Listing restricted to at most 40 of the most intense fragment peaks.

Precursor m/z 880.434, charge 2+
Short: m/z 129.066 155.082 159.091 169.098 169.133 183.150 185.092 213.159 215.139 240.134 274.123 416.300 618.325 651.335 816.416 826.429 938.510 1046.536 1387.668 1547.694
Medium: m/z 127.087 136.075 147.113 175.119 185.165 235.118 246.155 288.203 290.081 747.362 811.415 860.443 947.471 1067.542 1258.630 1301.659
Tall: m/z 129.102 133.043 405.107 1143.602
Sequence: VLC[+57.0215]EDPVSLEELNSR (high)
Explained intensity: 48%; Bonds covered: 10 of 14; Source protein: Rho GTPase-activating protein 7 (DPMN_113419, A0A9D4KHH2); Species: Dreissena polymorpha
Peak annotations: 133.043 immonium C(cam), 175.119 y1, 185.165 a2, 213.159 b2, 405.107 int C[+57.0215]ED, 618.325 y5, 747.362 y6, 860.443 y7, 947.471 y8, 1046.536 y9, 1143.602 y10, 1258.630 y11, 1387.668 y12, 1547.694 y13

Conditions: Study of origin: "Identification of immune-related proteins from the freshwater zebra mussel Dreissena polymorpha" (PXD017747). The sample derives from Dreissena polymorpha. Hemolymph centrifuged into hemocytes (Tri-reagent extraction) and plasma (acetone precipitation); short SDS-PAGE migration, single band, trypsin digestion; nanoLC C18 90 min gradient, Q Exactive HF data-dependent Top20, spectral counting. Proteolysis: trypsin. Note that the instrument was Q Exactive HF.